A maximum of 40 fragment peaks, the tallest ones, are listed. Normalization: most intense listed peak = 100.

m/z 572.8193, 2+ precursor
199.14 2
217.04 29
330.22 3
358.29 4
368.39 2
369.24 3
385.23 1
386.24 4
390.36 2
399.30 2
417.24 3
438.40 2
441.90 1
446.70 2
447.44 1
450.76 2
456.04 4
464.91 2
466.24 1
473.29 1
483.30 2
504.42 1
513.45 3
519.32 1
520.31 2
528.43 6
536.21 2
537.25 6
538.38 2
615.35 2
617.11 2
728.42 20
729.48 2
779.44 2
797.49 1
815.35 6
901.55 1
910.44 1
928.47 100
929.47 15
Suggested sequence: NSRVASISLPT
ID confidence: 95%
Other candidates: NSRVSAISLPT (confidence 5%)
Mods: none; Formula: C48H85N15O17; Calculated monoisotopic mass: 1143.6248 Da; Precursor error: -0.6 ppm; Bond coverage: 6 of 10; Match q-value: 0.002; Cleavage: one end was not made by the enzyme
Fragment assignments, taking the likeliest candidate: 217.04 -> y2, 358.29 -> b3, 417.24 -> y4, 528.43 -> b5, 615.35 -> b6, 728.42 -> b7, 729.48 -> b7 iso1, 815.35 -> b8, 928.47 -> b9, 929.47 -> b9 iso1

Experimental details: The sample material stems from Homo sapiens. Experimental condition: material: plasma; extract: pull-down eluate, SDS-PAGE gel band, trypsin and chymotrypsin in-gel digest; fraction: gel spot 18. Protease used: chymotrypsin. Instrument: LTQ Orbitrap (fragmentation by CID). Low-resolution MS/MS; allow 0.5 m/z on fragment masses.